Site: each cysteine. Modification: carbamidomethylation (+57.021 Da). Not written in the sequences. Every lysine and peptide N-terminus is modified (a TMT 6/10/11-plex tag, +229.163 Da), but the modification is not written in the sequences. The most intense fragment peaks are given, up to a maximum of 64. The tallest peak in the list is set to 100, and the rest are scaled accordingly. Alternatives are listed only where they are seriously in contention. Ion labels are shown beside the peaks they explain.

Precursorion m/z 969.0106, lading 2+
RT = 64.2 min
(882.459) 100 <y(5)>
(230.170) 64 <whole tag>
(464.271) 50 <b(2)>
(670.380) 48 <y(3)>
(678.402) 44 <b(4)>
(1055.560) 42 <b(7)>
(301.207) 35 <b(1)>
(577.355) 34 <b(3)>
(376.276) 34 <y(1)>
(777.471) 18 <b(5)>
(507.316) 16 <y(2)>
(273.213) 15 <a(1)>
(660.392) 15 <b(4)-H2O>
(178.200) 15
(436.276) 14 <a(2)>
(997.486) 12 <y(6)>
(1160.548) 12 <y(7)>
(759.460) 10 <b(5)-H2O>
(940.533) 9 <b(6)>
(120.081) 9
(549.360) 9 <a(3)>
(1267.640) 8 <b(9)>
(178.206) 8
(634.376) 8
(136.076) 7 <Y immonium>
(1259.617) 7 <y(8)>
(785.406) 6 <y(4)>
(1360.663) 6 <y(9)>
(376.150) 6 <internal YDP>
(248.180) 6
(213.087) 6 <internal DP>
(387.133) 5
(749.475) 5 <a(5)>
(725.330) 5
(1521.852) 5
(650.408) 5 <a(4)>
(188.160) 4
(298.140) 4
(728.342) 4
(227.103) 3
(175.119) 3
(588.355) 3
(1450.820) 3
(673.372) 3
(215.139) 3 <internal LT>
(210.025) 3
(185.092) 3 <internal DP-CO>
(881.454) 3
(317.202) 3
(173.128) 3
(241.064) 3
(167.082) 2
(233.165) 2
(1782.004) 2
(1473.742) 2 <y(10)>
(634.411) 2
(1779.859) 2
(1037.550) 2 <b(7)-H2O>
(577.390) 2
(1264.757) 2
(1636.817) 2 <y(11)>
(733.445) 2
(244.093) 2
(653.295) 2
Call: AYLTVYDPDYMK
Posterior probability: 0.99
Calculated mass: 1936.0058 Da
Error: +0.4 ppm
Cleavages seen: 11 of 11
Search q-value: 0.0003

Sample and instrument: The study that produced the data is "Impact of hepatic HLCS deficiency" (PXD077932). Species: Mus musculus. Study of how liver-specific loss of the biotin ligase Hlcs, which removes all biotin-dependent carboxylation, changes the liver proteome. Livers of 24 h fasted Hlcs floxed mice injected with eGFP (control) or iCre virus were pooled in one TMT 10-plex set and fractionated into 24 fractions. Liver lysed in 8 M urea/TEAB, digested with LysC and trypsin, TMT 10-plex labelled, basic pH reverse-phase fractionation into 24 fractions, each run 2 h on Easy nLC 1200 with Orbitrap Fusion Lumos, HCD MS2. The sample: run type: fraction series; material: liver; genotype: Hlcs floxed; time: 24 h fasted; tmt mix: eGFP-injected control and iCre-injected Hlcs liver knockout; fraction: 8. The proteins had been digested by trypsin. Acquisition: HCD on Orbitrap Fusion Lumos.